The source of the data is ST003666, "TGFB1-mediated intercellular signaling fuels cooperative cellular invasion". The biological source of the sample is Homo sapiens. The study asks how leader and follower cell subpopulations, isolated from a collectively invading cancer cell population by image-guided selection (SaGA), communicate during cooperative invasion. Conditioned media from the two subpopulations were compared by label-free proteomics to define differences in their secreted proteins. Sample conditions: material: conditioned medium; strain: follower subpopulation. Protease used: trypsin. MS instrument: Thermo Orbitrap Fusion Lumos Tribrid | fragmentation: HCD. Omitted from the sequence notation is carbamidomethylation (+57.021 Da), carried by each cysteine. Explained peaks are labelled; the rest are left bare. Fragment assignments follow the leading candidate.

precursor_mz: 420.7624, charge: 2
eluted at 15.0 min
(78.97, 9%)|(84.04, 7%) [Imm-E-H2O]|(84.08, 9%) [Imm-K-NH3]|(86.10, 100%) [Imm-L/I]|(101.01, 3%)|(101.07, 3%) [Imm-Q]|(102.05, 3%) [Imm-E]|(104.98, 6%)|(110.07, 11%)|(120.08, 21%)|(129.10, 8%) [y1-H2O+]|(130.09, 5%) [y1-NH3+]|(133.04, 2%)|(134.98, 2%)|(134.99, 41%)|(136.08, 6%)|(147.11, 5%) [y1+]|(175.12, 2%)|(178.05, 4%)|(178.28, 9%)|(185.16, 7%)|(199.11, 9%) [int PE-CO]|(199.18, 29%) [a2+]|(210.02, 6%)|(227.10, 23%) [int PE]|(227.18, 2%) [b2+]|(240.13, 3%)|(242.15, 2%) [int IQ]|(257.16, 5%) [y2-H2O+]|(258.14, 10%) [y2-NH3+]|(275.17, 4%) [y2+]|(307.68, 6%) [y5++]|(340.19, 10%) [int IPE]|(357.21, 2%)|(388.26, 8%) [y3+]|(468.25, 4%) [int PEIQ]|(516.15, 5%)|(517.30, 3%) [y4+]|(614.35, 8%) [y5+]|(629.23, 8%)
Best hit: IIPEIQK (prob. 98%)
PTMs: none
Chemical formula: C39H69N9O11
Calculated monoisotopic mass: 839.5117 Da
Mass error: -1.7 ppm
Intensity explained: 64%
Backbone bonds with an ion: 5 of 6
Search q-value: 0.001
Termini: one end was not made by the enzyme
Stretches of unproven order: none